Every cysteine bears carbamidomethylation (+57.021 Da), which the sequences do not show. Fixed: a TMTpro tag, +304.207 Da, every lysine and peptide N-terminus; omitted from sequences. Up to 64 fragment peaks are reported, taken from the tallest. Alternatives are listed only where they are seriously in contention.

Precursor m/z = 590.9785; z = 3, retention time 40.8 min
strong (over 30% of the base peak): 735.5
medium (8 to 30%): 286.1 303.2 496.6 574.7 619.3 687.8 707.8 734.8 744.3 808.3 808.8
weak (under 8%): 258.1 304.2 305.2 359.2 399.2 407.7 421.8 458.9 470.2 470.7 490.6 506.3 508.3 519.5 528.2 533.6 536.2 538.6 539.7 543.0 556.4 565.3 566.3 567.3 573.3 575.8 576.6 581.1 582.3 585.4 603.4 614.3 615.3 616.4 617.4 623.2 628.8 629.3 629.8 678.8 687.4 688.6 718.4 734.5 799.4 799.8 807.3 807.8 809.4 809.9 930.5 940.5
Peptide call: HRDEPVFAPDQR [90%]
Modified residues: only the fixed ones; Theoretical neutral mass: 1769.9134 Da; Intensity explained: 13%; Cleavages seen: 1 of 11; Protein's organism: Streptomyces formicae
Ions assigned: y2-NH3 at 286.1; y2 at 303.2; b10^2 at 734.8

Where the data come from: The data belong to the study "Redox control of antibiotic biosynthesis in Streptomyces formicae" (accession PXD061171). Sample from Streptomyces formicae. Recorded for this sample: material: whole-cell biomass; medium: SFM agar; time: 5 days growth. Digested with trypsin. Data were collected with CID fragmentation on Orbitrap Eclipse. Fragment masses are of low resolution, good to about 0.5 m/z.